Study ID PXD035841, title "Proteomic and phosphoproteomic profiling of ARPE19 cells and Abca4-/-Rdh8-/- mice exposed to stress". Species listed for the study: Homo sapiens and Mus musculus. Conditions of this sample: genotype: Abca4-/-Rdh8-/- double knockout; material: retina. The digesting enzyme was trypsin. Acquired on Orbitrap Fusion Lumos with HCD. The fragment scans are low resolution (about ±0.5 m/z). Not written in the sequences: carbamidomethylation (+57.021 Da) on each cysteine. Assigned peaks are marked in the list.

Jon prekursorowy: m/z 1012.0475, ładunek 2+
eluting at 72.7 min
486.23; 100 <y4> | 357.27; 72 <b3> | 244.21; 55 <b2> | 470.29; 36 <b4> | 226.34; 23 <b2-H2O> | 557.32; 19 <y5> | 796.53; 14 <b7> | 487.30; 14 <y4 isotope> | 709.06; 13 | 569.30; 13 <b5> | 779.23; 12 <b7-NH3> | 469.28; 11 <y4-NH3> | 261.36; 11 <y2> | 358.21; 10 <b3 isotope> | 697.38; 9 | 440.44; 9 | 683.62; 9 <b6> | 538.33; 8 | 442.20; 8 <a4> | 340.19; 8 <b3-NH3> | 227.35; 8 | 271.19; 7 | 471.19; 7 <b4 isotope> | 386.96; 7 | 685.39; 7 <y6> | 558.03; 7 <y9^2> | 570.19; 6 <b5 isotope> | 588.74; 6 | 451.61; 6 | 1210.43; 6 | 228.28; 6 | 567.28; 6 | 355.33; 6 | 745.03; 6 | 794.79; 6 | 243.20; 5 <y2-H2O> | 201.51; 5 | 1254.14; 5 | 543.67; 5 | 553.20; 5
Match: DQLIVNLLK(carb)EEQAPQNK (fairly high, 85%)
Modified residues: carbamylation on K9 | Calculated mass: 2022.0746 Da | Cleavages seen: 11 of 16 | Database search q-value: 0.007 | From protein: L-lactate dehydrogenase A chain (Ldha, P06151) | Residues the ladder does not order: D1-Q2, K9-E11, P14-Q15, N16-K17